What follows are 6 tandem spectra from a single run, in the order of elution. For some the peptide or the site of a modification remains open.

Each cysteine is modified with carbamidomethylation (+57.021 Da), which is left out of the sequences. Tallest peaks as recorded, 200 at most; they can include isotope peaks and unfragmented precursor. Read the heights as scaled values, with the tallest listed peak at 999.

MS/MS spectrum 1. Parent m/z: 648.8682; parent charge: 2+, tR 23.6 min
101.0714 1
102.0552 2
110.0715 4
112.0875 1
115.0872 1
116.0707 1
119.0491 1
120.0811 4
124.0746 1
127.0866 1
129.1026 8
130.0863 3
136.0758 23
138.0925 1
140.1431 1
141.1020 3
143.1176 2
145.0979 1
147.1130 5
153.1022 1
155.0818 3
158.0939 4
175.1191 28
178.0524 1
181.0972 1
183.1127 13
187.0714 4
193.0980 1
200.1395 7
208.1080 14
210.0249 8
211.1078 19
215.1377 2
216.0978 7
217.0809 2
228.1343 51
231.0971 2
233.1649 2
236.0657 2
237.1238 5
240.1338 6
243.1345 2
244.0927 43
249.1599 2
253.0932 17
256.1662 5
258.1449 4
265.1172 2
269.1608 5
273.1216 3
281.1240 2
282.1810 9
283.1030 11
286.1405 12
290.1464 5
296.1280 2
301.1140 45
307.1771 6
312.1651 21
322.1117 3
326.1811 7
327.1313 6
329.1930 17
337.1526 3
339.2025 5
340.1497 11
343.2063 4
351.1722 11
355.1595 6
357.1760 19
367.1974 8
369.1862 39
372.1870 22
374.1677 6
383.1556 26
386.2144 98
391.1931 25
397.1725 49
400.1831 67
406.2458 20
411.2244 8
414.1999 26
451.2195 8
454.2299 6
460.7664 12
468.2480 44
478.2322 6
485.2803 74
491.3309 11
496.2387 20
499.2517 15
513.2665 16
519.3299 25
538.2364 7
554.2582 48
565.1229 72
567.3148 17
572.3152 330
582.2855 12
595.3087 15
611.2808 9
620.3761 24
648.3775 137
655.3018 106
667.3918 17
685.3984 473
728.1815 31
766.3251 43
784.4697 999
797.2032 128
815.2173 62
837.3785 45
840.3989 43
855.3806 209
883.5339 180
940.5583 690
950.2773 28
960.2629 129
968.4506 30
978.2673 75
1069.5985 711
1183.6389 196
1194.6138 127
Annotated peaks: 175.1191 (y(1)); 329.1930 (y(3)); 386.2144 (y(4)); 485.2803 (y(5)); 572.3152 (y(6)); 685.3984 (y(7)); 343.2063 (y(7)²⁺); 784.4697 (y(8)); 883.5339 (y(9)); 940.5583 (y(10)); 1069.5985 (y(11)); 1183.6389 (y(12)); 228.1343 (b(2)); 357.1760 (b(3)); 414.1999 (b(4)); 513.2665 (b(5)); 158.0939 (y(1)-NH3); 312.1651 (y(3)-NH3); 369.1862 (y(4)-NH3); 667.3918 (y(7)-H2O); 211.1078 (b(2)-NH3); 340.1497 (b(3)-NH3); 397.1725 (b(4)-NH3); 496.2387 (b(5)-NH3); 595.3087 (b(6)-NH3); 200.1395 (a(2)); 127.0866 (int GP-CO); 155.0818 (int GP); 187.0714 (int EG); 216.0978 (int NE-CO); 244.0927 (int NE); 256.1662 (int GVV); 283.1030 (int NEG-H2O); 286.1405 (int EGV); 301.1140 (int NEG); 400.1831 (int NEGV); 102.0552 (immonium E); 112.0875 (immonium R-NH3)
Call: INEGVVISVGPGR [fair]

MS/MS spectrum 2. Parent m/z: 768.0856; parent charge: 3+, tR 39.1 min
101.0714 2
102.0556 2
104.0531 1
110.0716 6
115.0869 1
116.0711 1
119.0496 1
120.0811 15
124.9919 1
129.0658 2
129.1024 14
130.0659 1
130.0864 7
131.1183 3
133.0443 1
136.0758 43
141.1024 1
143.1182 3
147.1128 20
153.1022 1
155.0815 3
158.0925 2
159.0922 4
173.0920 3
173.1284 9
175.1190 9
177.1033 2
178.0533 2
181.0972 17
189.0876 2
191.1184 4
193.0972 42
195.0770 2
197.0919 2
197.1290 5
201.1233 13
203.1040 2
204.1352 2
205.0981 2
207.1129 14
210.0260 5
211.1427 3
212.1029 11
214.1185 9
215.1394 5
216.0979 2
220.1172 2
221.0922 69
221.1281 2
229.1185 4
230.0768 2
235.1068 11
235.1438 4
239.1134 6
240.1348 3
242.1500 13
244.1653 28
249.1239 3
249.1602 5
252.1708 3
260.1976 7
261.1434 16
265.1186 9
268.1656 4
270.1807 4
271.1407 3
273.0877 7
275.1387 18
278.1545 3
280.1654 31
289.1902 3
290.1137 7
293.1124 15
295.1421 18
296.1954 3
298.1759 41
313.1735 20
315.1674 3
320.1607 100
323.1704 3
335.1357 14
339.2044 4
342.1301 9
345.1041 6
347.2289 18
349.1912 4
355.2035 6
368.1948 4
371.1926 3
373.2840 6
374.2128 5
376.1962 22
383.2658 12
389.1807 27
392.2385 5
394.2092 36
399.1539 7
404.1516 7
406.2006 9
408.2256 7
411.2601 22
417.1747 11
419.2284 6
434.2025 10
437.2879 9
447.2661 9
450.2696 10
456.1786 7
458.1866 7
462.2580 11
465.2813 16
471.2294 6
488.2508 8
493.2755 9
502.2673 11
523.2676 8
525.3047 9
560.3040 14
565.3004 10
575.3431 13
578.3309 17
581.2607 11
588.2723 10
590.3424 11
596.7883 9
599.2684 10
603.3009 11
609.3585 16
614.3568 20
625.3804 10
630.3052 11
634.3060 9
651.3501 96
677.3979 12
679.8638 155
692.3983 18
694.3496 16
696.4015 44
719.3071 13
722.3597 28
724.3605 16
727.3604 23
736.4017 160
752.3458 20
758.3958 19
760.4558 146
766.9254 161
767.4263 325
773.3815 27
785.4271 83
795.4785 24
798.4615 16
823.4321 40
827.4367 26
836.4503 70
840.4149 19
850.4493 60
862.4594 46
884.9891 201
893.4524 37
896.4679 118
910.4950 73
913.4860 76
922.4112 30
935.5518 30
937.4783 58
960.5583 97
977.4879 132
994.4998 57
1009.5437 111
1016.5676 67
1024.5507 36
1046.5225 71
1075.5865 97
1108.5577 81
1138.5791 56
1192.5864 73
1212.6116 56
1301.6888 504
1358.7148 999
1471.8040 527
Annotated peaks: 147.1128 (y(1)); 260.1976 (y(2)); 347.2289 (y(3)); 462.2580 (y(4)); 575.3431 (y(5)); 760.4558 (y(7)); 960.5583 (y(9)); 1075.5865 (y(10)); 1301.6888 (y(12)); 651.3501 (y(12)²⁺); 1358.7148 (y(13)); 679.8638 (y(13)²⁺); 1471.8040 (y(14)); 736.4017 (y(14)²⁺); 836.4503 (y(16)²⁺); 884.9891 (y(17)²⁺); 221.0922 (b(2)); 320.1607 (b(3)); 419.2284 (b(4)); 129.1024 (y(1)-H2O); 130.0864 (y(1)-NH3); 193.0972 (a(2)); 155.0815 (int GP); 173.1284 (int TV-CO); 201.1233 (int TV); 212.1029 (int NP); 214.1185 (int VN); 229.1185 (int LD); 268.1656 (int LGP); 270.1807 (int VLG); 280.1654 (int PTV-H2O); 298.1759 (int PTV); 342.1301 (int PED); 399.1539 (int GPED); 411.2601 (int PTVL); 599.2684 (int PEDTVG); 102.0556 (immonium E); 136.0758 (immonium Y)
Call: GYVVNPTVLGPEDTVGKLDSIK with an M+1 precursor [good]
Residues the ladder does not order: G1-Y2, T7-V8, P11-E12, T14-V15, G16-K17

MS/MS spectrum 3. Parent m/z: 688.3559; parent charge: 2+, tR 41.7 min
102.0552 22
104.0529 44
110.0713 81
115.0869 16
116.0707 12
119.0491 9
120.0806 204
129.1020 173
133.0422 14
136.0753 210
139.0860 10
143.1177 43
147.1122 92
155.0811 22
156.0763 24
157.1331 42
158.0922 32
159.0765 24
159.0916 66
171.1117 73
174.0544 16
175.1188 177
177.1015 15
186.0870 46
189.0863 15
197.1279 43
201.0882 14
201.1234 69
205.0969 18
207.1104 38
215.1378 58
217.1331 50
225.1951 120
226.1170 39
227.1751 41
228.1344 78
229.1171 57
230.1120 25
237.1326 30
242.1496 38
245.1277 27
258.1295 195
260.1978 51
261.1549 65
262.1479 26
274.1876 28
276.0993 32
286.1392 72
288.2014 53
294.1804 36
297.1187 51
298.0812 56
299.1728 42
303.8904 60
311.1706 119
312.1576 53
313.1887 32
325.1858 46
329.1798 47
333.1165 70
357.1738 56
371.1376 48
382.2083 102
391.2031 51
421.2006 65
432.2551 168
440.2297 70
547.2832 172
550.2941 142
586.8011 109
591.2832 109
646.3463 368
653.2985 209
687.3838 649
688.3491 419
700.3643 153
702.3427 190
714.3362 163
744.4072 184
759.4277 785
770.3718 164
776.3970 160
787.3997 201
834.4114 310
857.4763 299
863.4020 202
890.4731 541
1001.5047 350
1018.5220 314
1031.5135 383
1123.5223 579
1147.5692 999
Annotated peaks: 175.1188 (y(1)); 262.1479 (y(2)); 432.2551 (y(4)); 547.2832 (y(5)); 646.3463 (y(6)); 759.4277 (y(7)); 890.4731 (y(8)); 1018.5220 (y(9)); 1147.5692 (y(10)); 228.1344 (b(3)); 357.1738 (b(4)); 158.0922 (y(1)-NH3); 245.1277 (y(2)-NH3); 1001.5047 (y(9)-NH3); 329.1798 (a(4)); 286.1392 (int DVA); 102.0552 (immonium E); 104.0529 (immonium M)
Call: GAVEQMLVDVASR with an M+1 precursor [firm]
Residues the ladder does not order: G1-V3, V10-A11

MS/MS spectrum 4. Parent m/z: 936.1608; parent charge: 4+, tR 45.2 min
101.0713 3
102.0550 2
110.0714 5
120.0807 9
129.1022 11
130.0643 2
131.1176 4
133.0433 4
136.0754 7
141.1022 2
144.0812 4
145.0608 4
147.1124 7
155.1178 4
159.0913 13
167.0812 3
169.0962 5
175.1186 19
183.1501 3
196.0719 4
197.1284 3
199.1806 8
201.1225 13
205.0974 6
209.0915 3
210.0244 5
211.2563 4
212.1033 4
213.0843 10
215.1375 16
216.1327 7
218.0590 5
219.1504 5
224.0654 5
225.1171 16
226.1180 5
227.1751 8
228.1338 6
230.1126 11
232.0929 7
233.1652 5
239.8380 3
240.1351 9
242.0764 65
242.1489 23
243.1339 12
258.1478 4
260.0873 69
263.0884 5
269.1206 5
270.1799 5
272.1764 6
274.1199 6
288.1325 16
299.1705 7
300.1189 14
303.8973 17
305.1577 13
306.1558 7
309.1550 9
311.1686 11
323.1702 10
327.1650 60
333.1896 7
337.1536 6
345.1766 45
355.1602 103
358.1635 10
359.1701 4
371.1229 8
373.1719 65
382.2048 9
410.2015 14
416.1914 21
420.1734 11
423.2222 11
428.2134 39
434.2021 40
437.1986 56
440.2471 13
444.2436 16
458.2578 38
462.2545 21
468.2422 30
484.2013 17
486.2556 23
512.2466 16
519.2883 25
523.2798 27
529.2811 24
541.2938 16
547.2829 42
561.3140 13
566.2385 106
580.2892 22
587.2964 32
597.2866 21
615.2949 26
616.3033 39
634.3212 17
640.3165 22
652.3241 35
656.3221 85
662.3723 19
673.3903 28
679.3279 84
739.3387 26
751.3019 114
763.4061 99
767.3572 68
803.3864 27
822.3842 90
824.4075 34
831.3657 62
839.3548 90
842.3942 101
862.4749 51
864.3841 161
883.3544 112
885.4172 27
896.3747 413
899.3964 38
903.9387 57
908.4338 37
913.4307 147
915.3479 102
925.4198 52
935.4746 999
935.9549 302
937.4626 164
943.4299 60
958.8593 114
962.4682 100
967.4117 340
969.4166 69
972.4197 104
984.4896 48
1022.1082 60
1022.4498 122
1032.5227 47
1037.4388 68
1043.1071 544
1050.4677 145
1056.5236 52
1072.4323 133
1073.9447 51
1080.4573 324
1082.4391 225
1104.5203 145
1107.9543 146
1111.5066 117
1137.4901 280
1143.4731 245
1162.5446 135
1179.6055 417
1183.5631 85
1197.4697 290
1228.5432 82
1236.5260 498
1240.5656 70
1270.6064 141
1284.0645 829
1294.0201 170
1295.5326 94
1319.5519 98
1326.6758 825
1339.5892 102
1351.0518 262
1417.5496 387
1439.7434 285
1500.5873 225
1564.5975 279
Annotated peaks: 175.1186 (y(1)); 306.1558 (y(2)); 437.1986 (y(3)); 566.2385 (y(4)); 679.3279 (y(5)); 839.3548 (y(6)); 420.1734 (y(6)²⁺); 896.3747 (y(7)); 967.4117 (y(8)); 484.2013 (y(8)²⁺); 1082.4391 (y(9)); 1197.4697 (y(10)); 1417.5496 (y(12)); 1564.5975 (y(13)); 915.3479 (y(15)²⁺); 958.8593 (y(16)²⁺); 1072.4323 (y(18)²⁺); 1107.9543 (y(19)²⁺); 1143.4731 (y(20)²⁺); 1236.5260 (y(21)²⁺); 1294.0201 (y(22)²⁺); 972.4197 (y(25)³⁺); 1043.1071 (y(27)³⁺); 260.0873 (b(3)); 373.1719 (b(4)); 486.2556 (b(5)); 615.2949 (b(6)); 1270.6064 (b(12)); 1500.5873 (y(13)-CH4SO); 883.3544 (y(15)-CH4SO²⁺); 242.0764 (b(3)-H2O); 355.1602 (b(4)-H2O); 468.2422 (b(5)-H2O); 597.2866 (b(6)-H2O); 145.0608 (a(2)); 232.0929 (a(3)); 345.1766 (a(4)); 458.2578 (a(5)); 199.1806 (int II-CO); 201.1225 (int SI); 213.0843 (int PD); 215.1375 (int IE-CO); 216.1327 (int SK); 218.0590 (int GC); 227.1751 (int II); 228.1338 (int NL); 243.1339 (int IE); 263.0884 (int MM); 274.1199 (int CI); 299.1705 (int ANL); 300.1189 (int PDS); 428.2134 (int PDSK); 444.2436 (int DSKL); 541.2938 (int PDSKL); 656.3221 (int PDSKLD); 101.0713 (immonium Q); 102.0550 (immonium E); 110.0714 (immonium H); 133.0433 (immonium C(cam)); 136.0754 (immonium Y); 159.0913 (immonium W)
Call: N[+0.9840]GSIIEPDSKLDWAANLSHQM[+15.9949]GYDDAGCIEMMR [good]
Residues the ladder does not order: N1-S3, P7-D8, S9-L11, N16-L17, H19-Q20, G22-Y23

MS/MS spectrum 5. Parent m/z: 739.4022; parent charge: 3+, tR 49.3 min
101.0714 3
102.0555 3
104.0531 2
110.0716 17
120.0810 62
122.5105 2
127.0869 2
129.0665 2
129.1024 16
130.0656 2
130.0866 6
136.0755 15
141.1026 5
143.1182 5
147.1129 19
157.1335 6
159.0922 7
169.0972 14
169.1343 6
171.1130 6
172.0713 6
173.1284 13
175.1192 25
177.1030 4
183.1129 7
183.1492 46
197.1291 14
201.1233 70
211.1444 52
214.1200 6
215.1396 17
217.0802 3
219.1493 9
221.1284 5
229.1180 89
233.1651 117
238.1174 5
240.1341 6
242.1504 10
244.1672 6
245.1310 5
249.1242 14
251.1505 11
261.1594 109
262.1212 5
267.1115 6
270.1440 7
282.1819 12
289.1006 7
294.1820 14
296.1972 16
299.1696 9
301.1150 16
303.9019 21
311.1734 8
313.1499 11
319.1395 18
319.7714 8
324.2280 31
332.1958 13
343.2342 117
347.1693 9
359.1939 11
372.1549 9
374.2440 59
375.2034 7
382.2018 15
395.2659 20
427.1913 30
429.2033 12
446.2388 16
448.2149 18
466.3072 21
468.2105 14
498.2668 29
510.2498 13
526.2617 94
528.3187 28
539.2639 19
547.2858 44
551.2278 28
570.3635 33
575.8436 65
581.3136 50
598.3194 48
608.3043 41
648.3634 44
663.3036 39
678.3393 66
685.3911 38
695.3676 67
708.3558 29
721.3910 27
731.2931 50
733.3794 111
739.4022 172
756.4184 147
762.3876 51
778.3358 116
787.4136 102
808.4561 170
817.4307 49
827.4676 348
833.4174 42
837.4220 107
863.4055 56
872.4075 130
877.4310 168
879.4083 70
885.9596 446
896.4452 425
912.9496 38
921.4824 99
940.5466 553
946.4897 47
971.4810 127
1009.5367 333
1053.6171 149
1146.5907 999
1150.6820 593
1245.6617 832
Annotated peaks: 175.1192 (y(1)); 347.1693 (y(3)); 448.2149 (y(4)); 547.2858 (y(5)); 733.3794 (y(7)); 896.4452 (y(8)); 1009.5367 (y(9)); 1146.5907 (y(10)); 1245.6617 (y(11)); 885.9596 (y(16)²⁺); 921.4824 (y(17)²⁺); 261.1594 (b(2)); 374.2440 (b(3)); 233.1651 (a(2)); 141.1026 (int AP-CO); 169.0972 (int AP); 173.1284 (int VT-CO); 183.1129 (int VT-H2O); 201.1233 (int VT); 214.1200 (int NV); 251.1505 (int HI); 270.1440 (int APT); 282.1819 (int LAP); 313.1499 (int PTN); 395.2659 (int ILAP); 427.1913 (int PTNN); 526.2617 (int PTNNV); 110.0716 (immonium H); 120.0810 (immonium F); 136.0755 (immonium Y)
Call: FILAPTNNVVHIYSVVTGDR with an M+1 precursor [firm]
Residues the ladder does not order: F1-I2, P5-V9, S14-V15, G18-D19

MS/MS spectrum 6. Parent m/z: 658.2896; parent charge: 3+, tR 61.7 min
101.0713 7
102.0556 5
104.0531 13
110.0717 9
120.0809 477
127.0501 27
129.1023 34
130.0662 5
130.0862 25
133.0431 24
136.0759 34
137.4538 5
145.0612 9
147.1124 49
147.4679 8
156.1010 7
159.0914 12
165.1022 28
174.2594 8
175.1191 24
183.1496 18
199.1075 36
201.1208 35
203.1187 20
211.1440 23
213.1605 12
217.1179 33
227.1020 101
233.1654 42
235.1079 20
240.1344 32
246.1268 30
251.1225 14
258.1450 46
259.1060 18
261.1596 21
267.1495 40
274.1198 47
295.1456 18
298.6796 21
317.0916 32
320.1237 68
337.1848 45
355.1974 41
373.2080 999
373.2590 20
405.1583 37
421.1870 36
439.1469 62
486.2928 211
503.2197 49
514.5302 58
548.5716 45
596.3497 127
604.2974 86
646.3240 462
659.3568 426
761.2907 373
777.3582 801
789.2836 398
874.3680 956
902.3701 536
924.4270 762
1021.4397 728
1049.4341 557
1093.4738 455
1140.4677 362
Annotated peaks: 147.1124 (y(1)); 373.2080 (y(3)); 486.2928 (y(4)); 646.3240 (y(5)); 777.3582 (y(6)); 924.4270 (y(7)); 789.2836 (b(7)); 902.3701 (b(8)); 1049.4341 (b(9)); 129.1023 (y(1)-H2O); 130.0862 (y(1)-NH3); 258.1450 (y(2)-H2O); 130.0662 (y(2)-NH3²⁺); 355.1974 (y(3)-H2O); 761.2907 (a(7)); 874.3680 (a(8)); 1021.4397 (a(9)); 183.1496 (int LP-CO); 199.1075 (int PE-CO); 211.1440 (int LP); 227.1020 (int PE); 233.1654 (int FL-CO); 246.1268 (int LC-CO); 261.1596 (int FL); 267.1495 (int FF-CO); 274.1198 (int LC); 295.1456 (int FF); 421.1870 (int FLC); 439.1469 (int FMC); 102.0556 (immonium E); 104.0531 (immonium M); 120.0809 (immonium F); 133.0431 (immonium C(cam))
Call: GDFLCSSIFFMCLPEK with a sodium ion in place of a proton (+21.982 Da); the site is not settled [good]

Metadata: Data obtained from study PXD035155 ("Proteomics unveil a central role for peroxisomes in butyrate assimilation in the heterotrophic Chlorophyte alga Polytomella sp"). The origin of the sample is Polytomella sp. SAG 198.80. The study asks which metabolic pathways let the non-photosynthetic green alga Polytomella sp. assimilate butyrate, a volatile fatty acid found in dark fermentation effluents. Cells were grown on acetate or butyrate at 1 gC/L, sampled in exponential phase and compared by label-free quantitative proteomics, with three biological replicates per carbon source. Conditions of this sample: strain: SAG 198.80; material: cells; medium: HBP medium with butyrate (1 gC/L); time: exponential growth phase. Protease for the digest: trypsin. Measurements were performed with Q Exactive HF as the instrument.